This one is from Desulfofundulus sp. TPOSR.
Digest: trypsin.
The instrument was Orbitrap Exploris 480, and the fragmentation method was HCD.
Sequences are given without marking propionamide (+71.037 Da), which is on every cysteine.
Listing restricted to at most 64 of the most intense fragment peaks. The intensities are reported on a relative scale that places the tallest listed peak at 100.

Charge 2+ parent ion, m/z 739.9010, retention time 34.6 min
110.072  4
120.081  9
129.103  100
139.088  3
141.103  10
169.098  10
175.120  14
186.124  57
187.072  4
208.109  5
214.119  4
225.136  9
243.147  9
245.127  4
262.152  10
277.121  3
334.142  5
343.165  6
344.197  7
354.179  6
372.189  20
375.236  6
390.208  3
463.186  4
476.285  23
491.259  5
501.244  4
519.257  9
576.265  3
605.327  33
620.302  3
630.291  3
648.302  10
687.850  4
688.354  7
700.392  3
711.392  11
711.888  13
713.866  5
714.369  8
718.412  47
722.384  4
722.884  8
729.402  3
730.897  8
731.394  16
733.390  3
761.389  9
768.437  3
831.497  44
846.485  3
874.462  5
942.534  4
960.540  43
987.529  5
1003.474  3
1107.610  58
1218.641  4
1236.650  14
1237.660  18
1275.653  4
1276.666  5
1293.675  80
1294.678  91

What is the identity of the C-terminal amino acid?
R = arginine.

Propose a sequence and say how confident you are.
GKGEFELLETLSR [99%]

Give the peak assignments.
120.081 (Imm-F), 169.098 (b2-NH3), 175.120 (y1), 186.124 (b2), 187.072 (internal GE), 225.136 (b3-H2O), 243.147 (b3), 245.127 (y2-NH3), 262.152 (y2), 277.121 (internal EF), 334.142 (internal GEF), 344.197 (a4), 354.179 (b4-H2O), 372.189 (b4), 375.236 (y3), 463.186 (internal GEFE), 476.285 (y4), 501.244 (b5-H2O), 519.257 (b5), 605.327 (y5), 630.291 (b6-H2O), 648.302 (b6), 711.392 (y12(2+)), 711.888 (y12(2+) 13C), 718.412 (y6), 730.897 (precursor-H2O(2+)), 733.390 (a7), 761.389 (b7), 831.497 (y7), 942.534 (y8-H2O), 960.540 (y8), 1107.610 (y9), 1218.641 (y10-H2O), 1236.650 (y10), 1237.660 (y10 13C), 1275.653 (y11-H2O), 1276.666 (y11-H2O 13C), 1293.675 (y11), 1294.678 (y11 13C)

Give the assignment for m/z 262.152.
m/z 262.152 is due to y2, that is, the last 2 residues (SR), charge 1+.

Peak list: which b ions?
b2, b3, b4, b5, b6 and b7.